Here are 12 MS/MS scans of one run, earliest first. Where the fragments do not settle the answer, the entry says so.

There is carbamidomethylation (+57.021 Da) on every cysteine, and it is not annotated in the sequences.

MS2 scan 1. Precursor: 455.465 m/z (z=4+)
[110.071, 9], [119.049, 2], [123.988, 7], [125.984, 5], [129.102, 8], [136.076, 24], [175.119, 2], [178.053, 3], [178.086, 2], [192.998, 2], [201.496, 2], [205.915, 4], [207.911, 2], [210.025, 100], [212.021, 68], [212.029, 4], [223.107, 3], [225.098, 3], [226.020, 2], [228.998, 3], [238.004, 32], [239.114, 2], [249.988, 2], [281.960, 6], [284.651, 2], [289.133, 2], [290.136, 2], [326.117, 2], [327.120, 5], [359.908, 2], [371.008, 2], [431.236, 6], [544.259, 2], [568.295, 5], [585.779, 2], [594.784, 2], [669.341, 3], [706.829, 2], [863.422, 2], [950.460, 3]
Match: YSGVSHTHSGHTHGQAR - near certain
Modifications: none
Backbone bonds with an ion: 9 of 16
Protein match: Filaggrin-2 (FLG2, Q5D862)
Peak labels: 136.076: Y immonium; 110.071: H immonium; 431.236: y4; 568.295: y5; 669.341: y6; 950.460: y9; 223.107: a2; 284.651: y5(2+); 175.119: y1; 544.259: y10(2+); 863.422: y8; 585.779: y11-H2O(2+); 594.784: y11(2+); 706.829: y13(2+)

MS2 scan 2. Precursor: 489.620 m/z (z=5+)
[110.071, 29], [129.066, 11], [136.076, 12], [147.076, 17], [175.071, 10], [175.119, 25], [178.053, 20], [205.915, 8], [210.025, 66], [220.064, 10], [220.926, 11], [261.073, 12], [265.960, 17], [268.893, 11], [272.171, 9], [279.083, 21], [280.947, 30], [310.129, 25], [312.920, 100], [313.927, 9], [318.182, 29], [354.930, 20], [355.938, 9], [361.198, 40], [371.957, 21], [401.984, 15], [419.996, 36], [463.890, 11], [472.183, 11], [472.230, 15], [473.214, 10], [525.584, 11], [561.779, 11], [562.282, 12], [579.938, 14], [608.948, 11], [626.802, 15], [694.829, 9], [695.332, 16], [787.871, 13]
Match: SSSGQSSSYGQHESASHHASGRGR - toss-up
Peak labels: 110.071: H immonium; 175.119: y1; 147.076: a2; 136.076: Y immonium; 562.282: y11(2+) isotope; 561.779: y11(2+); 175.071: b2; 694.829: y13(2+)

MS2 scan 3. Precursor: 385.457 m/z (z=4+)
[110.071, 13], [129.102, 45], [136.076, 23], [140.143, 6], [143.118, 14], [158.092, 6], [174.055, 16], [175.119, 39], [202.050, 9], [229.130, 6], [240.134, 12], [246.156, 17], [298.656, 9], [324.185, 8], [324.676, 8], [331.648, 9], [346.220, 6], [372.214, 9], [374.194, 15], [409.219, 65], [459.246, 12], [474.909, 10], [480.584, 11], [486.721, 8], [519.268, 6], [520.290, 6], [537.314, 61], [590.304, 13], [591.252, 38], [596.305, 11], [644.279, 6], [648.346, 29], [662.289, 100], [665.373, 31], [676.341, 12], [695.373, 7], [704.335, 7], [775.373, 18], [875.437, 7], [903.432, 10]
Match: VATRW(diox)DIQKYAR - likely
Peak labels: 409.219: y3; 537.314: y4; 175.119: y1; 591.252: int(TRW(diox)D); 665.373: y5; 648.346: y5-NH3; 136.076: Y immonium; 246.156: y2; 143.118: a2; 676.341: y10-NH3(2+); 480.584: y11(3+); 324.676: y5-NH3(2+); 158.092: y1-NH3; 520.290: y4-NH3; 229.130: y2-NH3

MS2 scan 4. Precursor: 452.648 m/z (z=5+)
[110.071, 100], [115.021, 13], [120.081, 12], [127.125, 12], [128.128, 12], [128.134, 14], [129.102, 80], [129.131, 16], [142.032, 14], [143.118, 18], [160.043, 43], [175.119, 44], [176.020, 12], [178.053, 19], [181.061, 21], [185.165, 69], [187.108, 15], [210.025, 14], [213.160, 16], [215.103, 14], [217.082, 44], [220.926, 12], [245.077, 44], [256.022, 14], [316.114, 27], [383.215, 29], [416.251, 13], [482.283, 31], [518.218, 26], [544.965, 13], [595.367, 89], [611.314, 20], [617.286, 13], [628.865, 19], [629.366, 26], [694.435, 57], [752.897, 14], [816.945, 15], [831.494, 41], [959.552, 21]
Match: IVDEAVKSCPTVQHVLVAHR via the M+1 peak - very likely
Modifications: only the fixed ones
Backbone bonds with an ion: 9 of 19
Protein match: Acetyl-coenzyme A synthetase 2-like, mitochondrial (Acss1, Q99NB1)
Peak labels: 110.071: H immonium; 595.367: y5; 185.165: a2; 694.435: y6; 217.082: int(DE-CO); 175.119: y1; 245.077: int(DE); 831.494: y7; 482.283: y4; 383.215: y3; 316.114: int(DEA); 629.366: y11(2+) isotope; 959.552: y8; 628.865: y11(2+); 213.160: b2; 187.108: int(VD-CO); 215.103: int(VD); 416.251: y7(2+)

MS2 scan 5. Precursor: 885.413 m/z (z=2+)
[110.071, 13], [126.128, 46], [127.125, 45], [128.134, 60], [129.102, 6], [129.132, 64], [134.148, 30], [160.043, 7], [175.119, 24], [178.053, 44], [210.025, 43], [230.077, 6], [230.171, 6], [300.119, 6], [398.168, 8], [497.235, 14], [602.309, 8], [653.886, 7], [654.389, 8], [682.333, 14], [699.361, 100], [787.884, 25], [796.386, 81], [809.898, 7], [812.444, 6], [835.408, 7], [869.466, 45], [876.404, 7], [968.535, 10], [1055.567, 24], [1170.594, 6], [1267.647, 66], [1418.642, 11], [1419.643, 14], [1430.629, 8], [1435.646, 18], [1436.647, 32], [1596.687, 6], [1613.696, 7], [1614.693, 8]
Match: NDN(deam)GTPDSVGLPPCAVR - very likely
Modifications: deamidation on N3
Backbone bonds with an ion: 10 of 16
Protein match: Protein-L-isoaspartate O-methyltransferase domain-containing protein 1 (Pcmtd1, P59913)
Peak labels: 699.361: y6; 1267.647: y12; 869.466: y8; 1055.567: y10; 175.119: y1; 682.333: y6-NH3; 968.535: y9; 602.309: y5; 876.404: precursor-H2O(2+); 812.444: y7; 300.119: int(PDS); 1170.594: y11; 230.077: b2

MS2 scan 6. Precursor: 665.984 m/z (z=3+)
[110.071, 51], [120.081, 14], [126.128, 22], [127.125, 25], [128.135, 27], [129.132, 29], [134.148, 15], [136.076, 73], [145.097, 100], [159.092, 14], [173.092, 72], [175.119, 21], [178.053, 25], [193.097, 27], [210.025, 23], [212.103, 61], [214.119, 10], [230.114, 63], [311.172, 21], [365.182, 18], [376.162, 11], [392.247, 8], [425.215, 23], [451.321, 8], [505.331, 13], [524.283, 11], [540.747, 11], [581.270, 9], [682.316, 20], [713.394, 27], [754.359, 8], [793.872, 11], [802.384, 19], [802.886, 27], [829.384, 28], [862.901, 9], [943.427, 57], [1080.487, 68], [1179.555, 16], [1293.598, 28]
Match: TAGYPNVNVHNFTTSW(diox)R - very likely
Modifications: dioxidation on W16
Backbone bonds with an ion: 11 of 16
Protein match: Spectrin beta chain (Sptbn2, Q68FG2)
Peak labels: 145.097: a2; 136.076: Y immonium; 173.092: b2; 1080.487: y8; 230.114: b3; 212.103: b3-H2O; 943.427: y7; 110.071: H immonium; 829.384: y6; 1293.598: y10; 802.886: b15(2+) isotope; 425.215: int(PNVN); 311.172: int(PNV); 175.119: y1; 682.316: y5; 802.384: b15(2+); 1179.555: y9; 159.092: W immonium; 120.081: F immonium; 524.283: int(PNVNV); 793.872: b15-NH3(2+); 540.747: y8(2+); 376.162: y2-NH3; 214.119: int(NV); 581.270: y4

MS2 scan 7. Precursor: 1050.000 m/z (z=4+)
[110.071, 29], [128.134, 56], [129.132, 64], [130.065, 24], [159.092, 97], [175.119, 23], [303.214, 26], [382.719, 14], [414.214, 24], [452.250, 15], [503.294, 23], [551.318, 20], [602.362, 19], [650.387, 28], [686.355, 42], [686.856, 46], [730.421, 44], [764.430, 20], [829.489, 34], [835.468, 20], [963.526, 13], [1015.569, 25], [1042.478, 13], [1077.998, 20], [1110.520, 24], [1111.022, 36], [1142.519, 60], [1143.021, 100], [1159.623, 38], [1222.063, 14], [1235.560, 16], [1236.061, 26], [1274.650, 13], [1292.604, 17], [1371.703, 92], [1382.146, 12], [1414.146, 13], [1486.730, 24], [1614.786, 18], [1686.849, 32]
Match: YRMVVGGAQAGDSGTYHCTAAEWIQDPDGSWVQVAEKR via the M+1 peak - very likely
Modifications: only the fixed ones
Backbone bonds with an ion: 13 of 37
Protein match: Immunoglobulin superfamily member 8 (Igsf8, Q8R366)
Peak labels: 159.092: W immonium; 1371.703: y12; 686.856: y12(2+) isotope; 730.421: y6; 686.355: y12(2+); 1159.623: y10; 829.489: y7; 110.071: H immonium; 303.214: y2; 1015.569: y8; 1486.730: y13; 414.214: int(WVQ); 503.294: y4; 175.119: y1; 602.362: y5; 1614.786: y14; 1292.604: b13; 1274.650: y11

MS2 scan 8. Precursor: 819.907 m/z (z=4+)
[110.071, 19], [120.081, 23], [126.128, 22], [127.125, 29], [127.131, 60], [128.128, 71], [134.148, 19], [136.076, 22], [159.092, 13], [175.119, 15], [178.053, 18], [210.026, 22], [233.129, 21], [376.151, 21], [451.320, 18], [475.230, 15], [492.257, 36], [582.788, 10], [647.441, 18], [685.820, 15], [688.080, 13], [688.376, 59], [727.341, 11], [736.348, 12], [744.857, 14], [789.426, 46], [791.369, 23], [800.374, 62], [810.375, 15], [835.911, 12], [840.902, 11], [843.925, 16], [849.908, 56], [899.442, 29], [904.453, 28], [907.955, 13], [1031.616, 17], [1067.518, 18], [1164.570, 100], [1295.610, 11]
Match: VEHTSQGAKW(diox)VDTQVVLAMPYDTPVPGYR - very likely
Modifications: dioxidation on W10
Backbone bonds with an ion: 14 of 28
Peak labels: 1164.570: y10; 800.374: b14(2+); 688.376: y6; 849.908: b15(2+); 789.426: y7; 492.257: y4; 899.442: b16(2+); 904.453: y8; 791.369: b14-H2O(2+); 136.076: Y immonium; 376.151: int(PYD); 110.071: H immonium; 1067.518: y9; 175.119: y1; 475.230: y4-NH3; 685.820: b12(2+); 810.375: b8; 159.092: W immonium; 736.348: b13(2+); 840.902: b15-H2O(2+); 727.341: b13-H2O(2+); 1295.610: y11; 582.788: y10(2+)

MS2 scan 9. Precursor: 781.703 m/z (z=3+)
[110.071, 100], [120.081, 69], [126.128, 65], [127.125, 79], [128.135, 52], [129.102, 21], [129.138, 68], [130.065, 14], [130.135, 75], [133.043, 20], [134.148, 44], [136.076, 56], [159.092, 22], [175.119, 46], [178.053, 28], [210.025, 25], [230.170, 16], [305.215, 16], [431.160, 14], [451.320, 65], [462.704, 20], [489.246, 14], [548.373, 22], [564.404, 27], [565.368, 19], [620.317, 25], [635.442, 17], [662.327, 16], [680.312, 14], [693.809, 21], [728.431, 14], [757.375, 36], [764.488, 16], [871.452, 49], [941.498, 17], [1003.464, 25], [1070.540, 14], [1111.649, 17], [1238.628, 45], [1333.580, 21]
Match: ETAM(ox)INWDQPAEAIHNW(diox)IR - toss-up
Peak labels: 110.071: H immonium; 175.119: y1; 1238.628: y10; 757.375: y5; 620.317: y4; 159.092: W immonium; 941.498: y7; 489.246: y3-NH3; 431.160: b4-H2O; 1070.540: y8

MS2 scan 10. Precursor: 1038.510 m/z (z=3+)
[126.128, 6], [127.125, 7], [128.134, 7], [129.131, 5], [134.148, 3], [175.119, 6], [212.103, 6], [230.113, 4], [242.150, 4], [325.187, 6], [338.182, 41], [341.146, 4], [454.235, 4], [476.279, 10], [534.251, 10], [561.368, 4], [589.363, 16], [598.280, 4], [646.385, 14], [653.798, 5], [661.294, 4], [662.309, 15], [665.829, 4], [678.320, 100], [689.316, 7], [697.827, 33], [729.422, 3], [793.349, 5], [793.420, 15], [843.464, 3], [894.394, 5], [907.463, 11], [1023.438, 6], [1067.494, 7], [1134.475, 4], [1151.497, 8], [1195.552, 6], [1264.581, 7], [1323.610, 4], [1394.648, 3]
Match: SGNATQSVEALHQLASSYFVDRDGTM(ox)RR via the M+1 peak - toss-up
Peak labels: 662.309: b13(2+); 175.119: y1; 1195.552: b12; 653.798: b13-NH3(2+); 1323.610: b13; 598.280: b12(2+)

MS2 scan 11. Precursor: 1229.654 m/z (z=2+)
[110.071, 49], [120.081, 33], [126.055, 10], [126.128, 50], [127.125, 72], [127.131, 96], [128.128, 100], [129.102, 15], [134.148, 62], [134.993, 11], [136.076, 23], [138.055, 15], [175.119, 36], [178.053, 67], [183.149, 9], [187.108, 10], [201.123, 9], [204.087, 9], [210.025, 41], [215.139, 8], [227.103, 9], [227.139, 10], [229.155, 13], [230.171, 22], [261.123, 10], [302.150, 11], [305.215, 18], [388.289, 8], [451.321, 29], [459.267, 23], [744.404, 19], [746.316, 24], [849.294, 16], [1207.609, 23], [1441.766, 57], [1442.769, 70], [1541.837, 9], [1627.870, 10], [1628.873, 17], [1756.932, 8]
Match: ATFAQALQSVPETQVSILDNGLR - toss-up
Peak labels: 1442.769: y13 isotope; 1441.766: y13; 175.119: y1; 120.081: F immonium; 459.267: y4; 1628.873: y15 isotope; 302.150: b3-H2O; 1627.870: y15

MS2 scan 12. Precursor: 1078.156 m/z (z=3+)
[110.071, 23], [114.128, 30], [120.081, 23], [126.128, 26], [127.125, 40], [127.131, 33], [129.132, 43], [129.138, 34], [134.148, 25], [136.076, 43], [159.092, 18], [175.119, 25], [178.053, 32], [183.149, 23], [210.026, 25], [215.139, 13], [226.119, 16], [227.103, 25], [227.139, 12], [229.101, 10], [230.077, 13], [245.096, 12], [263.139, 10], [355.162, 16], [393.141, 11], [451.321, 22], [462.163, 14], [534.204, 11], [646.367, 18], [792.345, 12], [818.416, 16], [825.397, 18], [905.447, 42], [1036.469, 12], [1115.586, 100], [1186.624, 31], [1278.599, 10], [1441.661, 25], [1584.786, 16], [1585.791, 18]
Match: NDYSYWLSTPEPMPM(ox)SMAPISGDNIRPF - long shot or NDYSYWLSTPEPMPMSM(ox)APISGDNIRPF - long shot or NDYSYWLSTPEPM(ox)PMSMAPISGDNIRPF - long shot
Protein match: Collagen alpha-1(IV) chain (Col4a1, P02463)
Peak labels for the first candidate: 1115.586: y10; 136.076: Y immonium; 905.447: y8; 1186.624: y11; 120.081: F immonium; 159.092: W immonium; 646.367: y5; 1585.791: y15-CH4SO isotope; 1584.786: y15-CH4SO; 818.416: y7; 462.163: b4-H2O; 230.077: b2; 534.204: int(PM(ox)SMA); 393.141: b3; 263.139: y2

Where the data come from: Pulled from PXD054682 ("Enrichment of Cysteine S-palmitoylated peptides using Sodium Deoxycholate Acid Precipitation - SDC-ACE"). The study's record names Acyrthosiphon pisum and Mus musculus. The study introduces SDC-ACE, an enrichment method for S-palmitoylated peptides based on their co-precipitation with sodium deoxycholate under acidic conditions. It is applied to mouse brain, to six mouse tissues compared by TMTpro labelling, and to brains of diabetic db/db mice versus wild type. Digested with trypsin. Fragmentation was done with HCD.